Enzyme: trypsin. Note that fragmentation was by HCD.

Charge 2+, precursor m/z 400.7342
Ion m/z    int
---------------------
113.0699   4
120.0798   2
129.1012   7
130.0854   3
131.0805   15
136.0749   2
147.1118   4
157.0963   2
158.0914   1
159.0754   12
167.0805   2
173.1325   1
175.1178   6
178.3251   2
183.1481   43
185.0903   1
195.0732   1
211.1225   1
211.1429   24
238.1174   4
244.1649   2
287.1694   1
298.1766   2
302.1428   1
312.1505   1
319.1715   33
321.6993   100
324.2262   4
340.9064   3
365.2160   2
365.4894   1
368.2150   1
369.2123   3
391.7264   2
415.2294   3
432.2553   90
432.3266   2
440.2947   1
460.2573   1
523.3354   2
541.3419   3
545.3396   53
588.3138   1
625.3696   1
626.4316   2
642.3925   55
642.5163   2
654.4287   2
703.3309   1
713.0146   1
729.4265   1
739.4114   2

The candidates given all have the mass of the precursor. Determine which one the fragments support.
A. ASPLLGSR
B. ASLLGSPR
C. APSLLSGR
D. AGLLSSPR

Option A, ASPLLGSR. Per candidate, the matched b and y ions number 10 for A, 6 for B, 7 for C and 3 for D.

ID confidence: very strong
Annotated peaks:
- 175.1178: y1
- 319.1715: y3
- 432.2553: y4
- 545.3396: y5
- 642.3925: y6
- 321.6993: y6(2+)
- 729.4265: y7
- 365.2160: y7(2+)
- 159.0754: b2
- 369.2123: b4
- 158.0914: y1-NH3
- 302.1428: y3-NH3
- 415.2294: y4-NH3
- 625.3696: y6-NH3
- 238.1174: b3-H2O
- 131.0805: a2
- 391.7264: p-H2O(2+)
- 157.0963: int. SP-CO
- 167.0805: int. SP-H2O
- 183.1481: int. PL-CO
- 185.0903: int. SP
- 211.1429: int. PL
- 298.1766: int. SPL
- 324.2262: int. PLL